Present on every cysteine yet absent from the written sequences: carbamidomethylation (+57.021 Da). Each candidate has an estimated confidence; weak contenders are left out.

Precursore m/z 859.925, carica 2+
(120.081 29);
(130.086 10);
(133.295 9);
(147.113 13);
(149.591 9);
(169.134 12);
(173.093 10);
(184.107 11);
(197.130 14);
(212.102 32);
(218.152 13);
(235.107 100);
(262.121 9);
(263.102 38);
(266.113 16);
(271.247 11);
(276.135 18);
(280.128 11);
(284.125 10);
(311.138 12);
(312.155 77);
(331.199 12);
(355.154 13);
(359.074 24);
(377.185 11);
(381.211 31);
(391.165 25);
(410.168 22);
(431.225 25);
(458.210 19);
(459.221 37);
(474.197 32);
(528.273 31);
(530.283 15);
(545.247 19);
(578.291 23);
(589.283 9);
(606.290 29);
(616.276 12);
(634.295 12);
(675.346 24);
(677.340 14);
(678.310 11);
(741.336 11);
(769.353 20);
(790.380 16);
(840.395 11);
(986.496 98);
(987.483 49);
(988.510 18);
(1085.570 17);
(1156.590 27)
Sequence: DFQTAAVPVDFFYAK
Certainty: 0.99
Other possibilities: none in contention
Modified residues: none | Source protein: Phenylalanine--tRNA ligase beta subunit (pheT, Q97S34) | Protein positions: 611-625 | Taxon: Streptococcus pneumoniae | Neutral mass: 1717.835 Da
Annotation: 120.081 -> Imm-F; 130.086 -> y1-NH3; 147.113 -> y1; 169.134 -> int(VP-CO); 173.093 -> int(TA); 197.130 -> int(VP); 218.152 -> y2; 235.107 -> a2; 263.102 -> b2; 276.135 -> int(FQ); 311.138 -> int(FY); 312.155 -> int(PVD); 381.211 -> y3; 391.165 -> b3; 410.168 -> int(DFF); 459.221 -> int(PVDF); 474.197 -> b4-H2O; 528.273 -> y4; 606.290 -> a6; 616.276 -> b6-H2O; 634.295 -> b6; 675.346 -> y5; 769.353 -> int(PVDFFY); 790.380 -> y6; 986.496 -> y8; 1085.570 -> y9; 1156.590 -> y10

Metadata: The study's record names Streptococcus pneumoniae TIGR4 and Streptococcus pneumoniae D39. Cell lysates of Streptococcus pneumoniae strains TIGR4, a TIGR4 prp deletion mutant and D39 were fractionated by size-exclusion chromatography to identify an unknown protease. Protein bands from SDS-PAGE of the collected fractions were excised and identified by LC-MS/MS. The sample: strain: D39; genotype: wild type; material: cell lysate; extract: size-exclusion fractions 4-5, >10 kDa, SDS-PAGE band. enzyme=trypsin. Measured on Q Exactive HF.